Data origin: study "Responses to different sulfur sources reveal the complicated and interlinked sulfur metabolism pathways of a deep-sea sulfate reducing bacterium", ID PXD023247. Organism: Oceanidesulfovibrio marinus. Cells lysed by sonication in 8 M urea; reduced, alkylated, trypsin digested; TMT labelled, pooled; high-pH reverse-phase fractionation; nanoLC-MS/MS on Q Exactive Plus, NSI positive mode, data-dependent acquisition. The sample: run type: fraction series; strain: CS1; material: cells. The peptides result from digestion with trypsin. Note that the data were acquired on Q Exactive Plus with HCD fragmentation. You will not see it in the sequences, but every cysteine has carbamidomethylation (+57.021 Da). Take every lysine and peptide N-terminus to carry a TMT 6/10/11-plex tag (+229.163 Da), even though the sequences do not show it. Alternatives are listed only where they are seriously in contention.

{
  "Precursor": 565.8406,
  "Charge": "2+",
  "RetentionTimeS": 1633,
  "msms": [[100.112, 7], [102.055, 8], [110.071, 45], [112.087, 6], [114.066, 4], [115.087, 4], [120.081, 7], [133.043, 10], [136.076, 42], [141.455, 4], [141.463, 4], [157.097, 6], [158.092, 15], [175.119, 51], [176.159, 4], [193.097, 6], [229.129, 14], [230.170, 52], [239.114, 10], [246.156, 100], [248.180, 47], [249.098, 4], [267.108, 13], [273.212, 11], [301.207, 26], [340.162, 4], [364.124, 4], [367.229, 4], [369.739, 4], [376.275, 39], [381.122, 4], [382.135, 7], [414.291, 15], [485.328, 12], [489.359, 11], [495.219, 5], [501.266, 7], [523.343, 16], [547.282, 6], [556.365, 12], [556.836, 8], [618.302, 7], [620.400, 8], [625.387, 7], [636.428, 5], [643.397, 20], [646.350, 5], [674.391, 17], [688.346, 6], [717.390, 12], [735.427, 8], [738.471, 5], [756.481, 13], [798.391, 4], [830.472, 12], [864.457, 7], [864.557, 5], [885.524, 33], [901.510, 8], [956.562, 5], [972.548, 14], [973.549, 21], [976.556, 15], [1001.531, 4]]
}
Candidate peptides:
* ALAASLEAR: very high, 99%
Theoretical neutral mass: 1129.6658 Da
Matched intensity: 49%
Stretches of unproven order: none
Peak assignments:
imm(E)	102.055
imm(R-NH3)	112.087
y1-NH3	158.092
y1	175.119
y2-NH3	229.129
tag ion	230.170
y2	246.156
a1	273.212
b1	301.207
b2	414.291
b3	485.328
b4	556.365
precursor-H2O(2+)	556.836
b5-H2O	625.387
b5	643.397
y6	646.350
y7	717.390
b6-H2O	738.471
b6	756.481
y8	830.472
b7	885.524
b8	956.562